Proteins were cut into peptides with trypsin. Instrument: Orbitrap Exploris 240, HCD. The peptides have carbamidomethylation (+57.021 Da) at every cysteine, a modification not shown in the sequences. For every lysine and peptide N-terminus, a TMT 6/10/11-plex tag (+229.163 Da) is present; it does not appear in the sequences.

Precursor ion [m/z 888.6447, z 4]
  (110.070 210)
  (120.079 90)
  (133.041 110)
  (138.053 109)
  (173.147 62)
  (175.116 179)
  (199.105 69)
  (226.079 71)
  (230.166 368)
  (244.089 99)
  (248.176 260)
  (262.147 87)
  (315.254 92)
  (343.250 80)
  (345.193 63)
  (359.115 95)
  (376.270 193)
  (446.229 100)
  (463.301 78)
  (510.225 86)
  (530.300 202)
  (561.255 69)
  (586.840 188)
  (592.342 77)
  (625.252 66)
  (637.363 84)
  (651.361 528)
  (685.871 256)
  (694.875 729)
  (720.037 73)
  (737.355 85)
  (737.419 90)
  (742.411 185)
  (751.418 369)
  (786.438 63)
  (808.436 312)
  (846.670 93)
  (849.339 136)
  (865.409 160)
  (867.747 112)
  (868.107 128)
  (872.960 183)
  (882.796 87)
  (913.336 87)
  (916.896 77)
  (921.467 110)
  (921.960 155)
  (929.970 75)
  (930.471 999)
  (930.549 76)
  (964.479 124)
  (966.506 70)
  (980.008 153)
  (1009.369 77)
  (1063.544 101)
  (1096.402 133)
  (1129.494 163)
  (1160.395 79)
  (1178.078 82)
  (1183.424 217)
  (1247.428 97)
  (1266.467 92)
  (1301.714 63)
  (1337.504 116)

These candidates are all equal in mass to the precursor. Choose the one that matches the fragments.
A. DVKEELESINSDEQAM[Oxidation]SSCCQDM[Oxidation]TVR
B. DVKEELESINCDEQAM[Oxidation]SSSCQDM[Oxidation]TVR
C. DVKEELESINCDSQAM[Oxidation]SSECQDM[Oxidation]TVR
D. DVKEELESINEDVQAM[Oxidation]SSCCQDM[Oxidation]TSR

The answer is D.

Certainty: very high
What each peak is:
133.04: immonium C(cam)
175.12: y1
226.08: internal NE-H2O
230.17: whole tag
244.09: internal NE
262.15: y2
345.19: b1
359.12: internal NED
446.23: y4-CH4SO
510.23: y4
530.30: b5++
561.26: y5-CH4SO
586.84: b6++
625.25: y5
651.36: b7++
685.87: b8-H2O++
694.88: b8++
742.41: b9-H2O++
751.42: b9++
808.44: b10++
849.34: y7-CH4SO
872.96: b11++
913.34: y7
921.47: b12-H2O++
921.96: b12-NH3++
930.47: b12++
930.55: b4
980.01: b13++
1009.37: y8-CH4SO
1096.40: y9-CH4SO
1160.40: y9
1183.42: y10-CH4SO
1247.43: y10
1301.71: b7